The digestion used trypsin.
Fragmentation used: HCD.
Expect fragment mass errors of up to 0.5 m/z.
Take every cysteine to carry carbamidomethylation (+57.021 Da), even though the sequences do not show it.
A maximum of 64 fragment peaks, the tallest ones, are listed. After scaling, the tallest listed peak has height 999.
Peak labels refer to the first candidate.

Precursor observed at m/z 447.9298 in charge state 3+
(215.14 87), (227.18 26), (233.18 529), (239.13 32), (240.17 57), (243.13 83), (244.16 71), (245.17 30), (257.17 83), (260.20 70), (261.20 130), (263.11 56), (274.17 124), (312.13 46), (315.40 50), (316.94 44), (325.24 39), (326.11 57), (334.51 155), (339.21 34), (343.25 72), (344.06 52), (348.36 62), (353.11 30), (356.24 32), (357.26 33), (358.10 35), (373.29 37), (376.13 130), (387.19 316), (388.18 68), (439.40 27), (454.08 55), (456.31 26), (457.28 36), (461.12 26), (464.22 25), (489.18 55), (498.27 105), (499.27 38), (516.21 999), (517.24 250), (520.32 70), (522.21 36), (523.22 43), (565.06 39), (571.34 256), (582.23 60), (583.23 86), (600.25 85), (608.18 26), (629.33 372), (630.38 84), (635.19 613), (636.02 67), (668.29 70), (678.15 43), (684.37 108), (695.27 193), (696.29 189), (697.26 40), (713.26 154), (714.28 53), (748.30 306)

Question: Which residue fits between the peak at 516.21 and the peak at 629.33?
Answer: A residue mass of 113.08, that of leucine or isoleucine (L/I), matches the observed gap of 113.12.

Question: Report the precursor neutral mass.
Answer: M = (m/z − 1.00728) × 3 = 1340.768 Da.

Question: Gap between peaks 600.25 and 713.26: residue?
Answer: Peak-to-peak difference 113.01; matches leucine or isoleucine (L/I), residue mass 113.08.

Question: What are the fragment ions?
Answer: 239.13 is b(2)-H2O, 257.17 is b(2), 274.17 is y(2), 356.24 is b(3), 387.19 is y(3), 388.18 is y(3) isotope, 498.27 is y(4)-H2O, 516.21 is y(4), 517.24 is y(4) isotope, 583.23 is b(5)-NH3, 600.25 is b(5), 629.33 is y(5), 630.38 is y(5) isotope, 713.26 is b(6), 714.28 is b(6) isotope

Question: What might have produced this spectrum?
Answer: QKVDELIEIVR (0.99)

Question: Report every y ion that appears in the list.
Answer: y2, y3, y4 and y5.

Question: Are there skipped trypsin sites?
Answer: No cut occurred after K2, so the count is 1.